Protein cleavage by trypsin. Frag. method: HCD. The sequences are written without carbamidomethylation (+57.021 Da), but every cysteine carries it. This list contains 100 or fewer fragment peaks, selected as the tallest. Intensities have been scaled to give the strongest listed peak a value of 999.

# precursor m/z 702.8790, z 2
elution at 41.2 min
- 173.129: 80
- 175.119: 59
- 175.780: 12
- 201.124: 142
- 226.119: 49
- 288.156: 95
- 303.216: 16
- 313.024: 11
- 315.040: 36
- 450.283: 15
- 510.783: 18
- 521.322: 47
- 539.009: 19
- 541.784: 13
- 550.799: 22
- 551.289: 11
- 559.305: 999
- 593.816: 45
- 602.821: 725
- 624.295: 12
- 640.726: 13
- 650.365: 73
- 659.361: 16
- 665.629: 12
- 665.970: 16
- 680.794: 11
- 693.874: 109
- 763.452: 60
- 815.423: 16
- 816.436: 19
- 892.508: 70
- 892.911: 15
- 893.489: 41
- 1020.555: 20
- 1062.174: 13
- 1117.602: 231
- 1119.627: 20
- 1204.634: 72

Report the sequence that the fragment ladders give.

Precursor at m/z 702.8790 and 2+, hence neutral mass 1403.743 Da.

Reading the y ions from the C-terminus, with water plus a proton (19.018) as the start:
y1 175.119: +156.101 = R
y2 303.216: +128.097 = K
y3 450.283: +147.067 = F
y4 521.322: +71.039 = A
y5 650.365: +129.043 = maybe E
y6 763.452: +113.087 = L/I
y8 1020.555: +257.103 = a gap (could be A + W, or C(+57.02) + P, or E + Q, in either order)
y9 1117.602: +97.047 = P
y10 1204.634: +87.032 = S
Beyond the last y ion, up to the whole peptide (MH+): 200.12 = a gap (could be L/I + S, or T + V, in either order)

From the N-terminus, the b series, with one proton (1.007) as its origin:
b2 201.124: +200.117 = a gap (could be L/I + S, or T + V, in either order)
b3 288.156: +87.032 = S

Together the steps give [200.117 Da]SP[257.103 Da]L[129.043 Da]AFKR, with each open stretch written as its mass. Read L as L or I.

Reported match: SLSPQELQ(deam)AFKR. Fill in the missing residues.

- SL: calculated 200.116, observed 200.117
- QE: calculated 257.101, observed 257.103
- Q(deam): calculated 129.043, observed 129.043
The peptide's calculated mass is 1403.741 Da.

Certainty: 0.99
What each peak is:
- a2, 173.13
- y1, 175.12
- b2, 201.12
- int. PQ, 226.12
- b3, 288.16
- y2, 303.22
- y3, 450.28
- y8^2+, 510.78
- y4, 521.32
- y9^2+, 559.31
- y10-H2O^2+, 593.82
- y10^2+, 602.82
- b6-H2O, 624.30
- y5, 650.37
- y11^2+, 659.36
- parent-H2O^2+, 693.87
- y6, 763.45
- y8, 1020.56
- y9, 1117.60
- y10, 1204.63